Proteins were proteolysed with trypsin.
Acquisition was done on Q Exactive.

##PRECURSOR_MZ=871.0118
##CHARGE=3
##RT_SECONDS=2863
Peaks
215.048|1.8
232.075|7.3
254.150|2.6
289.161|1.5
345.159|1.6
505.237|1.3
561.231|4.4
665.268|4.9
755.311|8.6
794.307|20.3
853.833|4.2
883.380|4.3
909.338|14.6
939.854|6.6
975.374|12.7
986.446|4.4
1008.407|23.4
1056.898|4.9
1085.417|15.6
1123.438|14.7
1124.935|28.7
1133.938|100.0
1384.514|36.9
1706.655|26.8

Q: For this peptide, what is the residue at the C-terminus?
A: R, arginine.

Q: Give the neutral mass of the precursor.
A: M = (m/z − 1.00728) × 3 = 2610.014 Da.

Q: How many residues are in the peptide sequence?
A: It has 23 residues.

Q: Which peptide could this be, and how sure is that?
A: AC[Carbamidomethyl]LPGYAGDGHQC[Carbamidomethyl]TDVDEC[Carbamidomethyl]SENR
Confidence: 0.99

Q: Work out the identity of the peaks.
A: 232.075 -> b2; 289.161 -> y2; 345.159 -> b3; 505.237 -> y4; 561.231 -> internal PGYAGD; 665.268 -> y5; 794.307 -> y6; 853.833 -> y14++; 909.338 -> y7; 939.854 -> y16++; 975.374 -> y17++; 1008.407 -> y8; 1056.898 -> y18++; 1085.417 -> y19++; 1123.438 -> y9; 1124.935 -> y20-H2O++; 1133.938 -> y20++; 1384.514 -> y11; 1706.655 -> y14